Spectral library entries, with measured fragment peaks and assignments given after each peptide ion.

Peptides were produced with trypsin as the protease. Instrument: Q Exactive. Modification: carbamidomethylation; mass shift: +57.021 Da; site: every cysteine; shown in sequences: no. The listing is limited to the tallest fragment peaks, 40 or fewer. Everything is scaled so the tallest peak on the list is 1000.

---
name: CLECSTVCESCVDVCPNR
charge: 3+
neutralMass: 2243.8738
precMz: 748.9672
masses: [201.124,173.128,133.043,272.161,760.341,1126.522,386.215,1125.504,645.315,246.127,546.247,859.401,1542.924,1990.248,443.440,1307.248,1106.473,175.119,274.119,1669.609,752.876,973.494,563.201,290.080,701.633,116.016,369.183,451.825,525.961,232.112,131.536,102.055,214.119,142.157,105.066,138.128]
heights: [1000,860,729,645,475,462,402,389,356,323,315,304,245,234,230,230,222,219,206,204,160,156,151,143,143,135,130,129,126,125,118,114,113,112,108,102]
ion: [null,null,"a1",null,"y6",null,"y3",null,"y5","a2","y4",null,null,null,null,null,"y9","y1","b2",null,null,null,"b4",null,null,null,null,null,null,null,null,"Imm-E",null,null,null,null]
Match confidence: 0.99

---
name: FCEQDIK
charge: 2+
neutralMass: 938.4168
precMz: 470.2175
masses: [120.081,165.103,147.113,260.198,129.103,130.087,533.167,173.129,355.126,290.082,792.357,205.102,240.099,136.076,632.331,308.107,191.119,375.225,133.043,262.086,418.142,201.124,373.135,516.143,486.263,656.377,244.095,102.056,101.071,609.325,258.145,157.062,175.120,203.066,280.112,199.072,217.098,503.283,614.316,338.101]
heights: [1000,207,204,152,135,133,102,95,82,78,73,61,60,60,49,48,47,44,40,39,36,33,27,25,25,23,23,23,22,22,21,21,20,19,19,18,18,18,18,18]
ion: ["Imm-F",null,"y1","y2","y1-H2O","y1-NH3","internal CEQD",null,"internal EQD-H2O","internal CE","y6",null,null,null,"y5","b2",null,"y3","Imm-C(cam)","internal CE-CO","internal CEQ",null,"internal EQD",null,"y4-NH3",null,"internal QD","Imm-E","Imm-Q",null,null,null,null,null,"a2",null,null,"y4","y5-H2O",null]
Match confidence: 0.99

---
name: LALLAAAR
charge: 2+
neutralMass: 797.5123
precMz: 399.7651
masses: [388.231,501.316,614.400,185.165,185.129,157.134,227.104,486.294,175.120,685.438,260.197,213.161,199.181,229.130,298.213,147.113,326.172,340.189,585.363,158.093,129.103,317.194,227.176,300.167,199.109,143.082,256.166,115.087,197.130,130.087,120.081,227.125,116.071,214.120,253.192,369.251,458.309,169.135,411.261,371.201]
heights: [1000,921,872,857,778,761,667,633,610,573,487,343,279,263,228,212,187,186,183,165,161,155,151,148,117,107,101,94,90,80,76,70,64,63,62,57,55,51,45,44]
ion: ["y4","y5","y6",null,"b2","a2",null,null,"y1","y7",null,null,"internal LL-CO","y2-NH3","b3",null,null,null,null,"y1-NH3",null,"y3","internal LL","y3-NH3",null,"internal AA","internal LAA","internal AA-CO",null,null,null,null,null,"internal AAA",null,"internal ALLA",null,null,null,"y4-NH3"]
Match confidence: 0.99

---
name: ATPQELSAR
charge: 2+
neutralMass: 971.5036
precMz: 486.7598
masses: [800.427,703.372,575.315,446.271,686.343,175.119,100.075,226.119,145.097,115.087,392.204,173.092,521.282,604.319,198.123,333.188,355.160,374.214,129.102,675.351,110.060,668.325,235.075,181.098,772.366,209.093,158.092,557.306,147.113,129.066,112.324,303.178,101.071,127.087,401.220,650.494,551.472,343.185,541.233,120.081]
heights: [1000,581,497,273,194,175,172,167,139,128,115,108,96,85,84,80,75,66,59,59,52,46,41,41,40,39,35,34,33,31,30,29,26,26,25,25,23,23,23,22]
ion: ["y7","y6","y5","y4","y6-NH3","y1",null,"internal PQ","a2",null,"y7-NH3++","b2",null,null,"internal PQ-CO","y3","internal PQE",null,null,null,null,null,null,null,null,null,"y1-NH3","y5-H2O",null,null,null,null,"Imm-Q",null,null,null,null,"y6-H2O++",null,null]
Match confidence: 0.99